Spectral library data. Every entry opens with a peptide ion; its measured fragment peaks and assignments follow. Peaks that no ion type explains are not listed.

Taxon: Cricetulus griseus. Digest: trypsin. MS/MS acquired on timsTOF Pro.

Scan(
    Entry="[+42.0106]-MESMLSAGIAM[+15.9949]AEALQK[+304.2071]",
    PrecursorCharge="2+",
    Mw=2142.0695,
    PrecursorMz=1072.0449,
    mzs=[102.055,146.064,275.107,372.126,390.132,451.318,503.163,521.172,579.374,634.265,667.371,692.454,703.274,721.281,774.302,849.346,892.547,962.425,963.574,1110.612,1181.633],
    intensities=[70,81,23,45,35,62,21,79,76,100,18,43,84,15,27,19,25,33,34,30,67],
    assignment=["Imm-E","a1+","a2+","b3-H2O+","b3+","y1+","b4-H2O+","b4+","y2+","b5+","y10-H2O++","y3+","b6-H2O+","b6+","b7-H2O+","b8+","y5+","b9+","y6+","y7+","y8+"]
)
Estimated probability: 0.99